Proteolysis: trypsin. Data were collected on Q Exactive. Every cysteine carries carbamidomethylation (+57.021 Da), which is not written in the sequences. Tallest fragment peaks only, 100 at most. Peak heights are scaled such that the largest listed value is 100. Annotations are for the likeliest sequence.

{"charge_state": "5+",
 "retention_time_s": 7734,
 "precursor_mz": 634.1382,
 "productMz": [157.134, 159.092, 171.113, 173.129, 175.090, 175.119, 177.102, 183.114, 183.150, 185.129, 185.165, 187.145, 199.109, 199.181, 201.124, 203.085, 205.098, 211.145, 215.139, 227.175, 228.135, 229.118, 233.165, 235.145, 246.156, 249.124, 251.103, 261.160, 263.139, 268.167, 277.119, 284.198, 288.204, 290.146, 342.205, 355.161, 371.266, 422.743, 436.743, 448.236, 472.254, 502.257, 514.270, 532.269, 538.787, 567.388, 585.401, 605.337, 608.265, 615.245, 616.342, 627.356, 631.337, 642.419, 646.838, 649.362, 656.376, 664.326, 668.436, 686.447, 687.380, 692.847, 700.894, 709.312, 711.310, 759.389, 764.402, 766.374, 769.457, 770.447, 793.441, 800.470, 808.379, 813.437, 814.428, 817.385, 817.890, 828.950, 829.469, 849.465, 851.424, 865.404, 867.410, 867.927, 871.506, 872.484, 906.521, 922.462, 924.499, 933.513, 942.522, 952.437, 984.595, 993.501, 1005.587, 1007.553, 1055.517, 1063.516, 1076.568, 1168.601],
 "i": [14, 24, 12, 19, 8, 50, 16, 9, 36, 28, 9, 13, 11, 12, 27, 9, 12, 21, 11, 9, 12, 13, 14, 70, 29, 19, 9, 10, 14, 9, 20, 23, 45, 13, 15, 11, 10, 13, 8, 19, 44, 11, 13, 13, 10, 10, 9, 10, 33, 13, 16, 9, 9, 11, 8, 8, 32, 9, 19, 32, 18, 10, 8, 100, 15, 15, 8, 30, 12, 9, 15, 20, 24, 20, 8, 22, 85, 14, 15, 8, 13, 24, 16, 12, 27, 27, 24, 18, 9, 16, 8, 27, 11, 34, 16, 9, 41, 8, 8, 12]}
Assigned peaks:
- y1, 175.12
- y2, 246.16
- y4, 472.25
- y6, 656.38
- y7, 769.46
- y8, 906.52
- y9, 1005.59
- y14++, 793.44
- y15++, 828.95
- b2, 228.14
- b4, 502.26
- b7, 759.39
- b8, 872.48
- b8++, 436.74
- b10, 1076.57
- b10++, 538.79
- b12-H2O++, 646.84
- imm W, 159.09
Leading candidate: LNHHLSGLFGFSSLAWSGHLVHIAIPEAR, very strong
Modifications: none
Formula: C147H220N42O37
Precursor error: -2.5 ppm
Matched intensity: 19%
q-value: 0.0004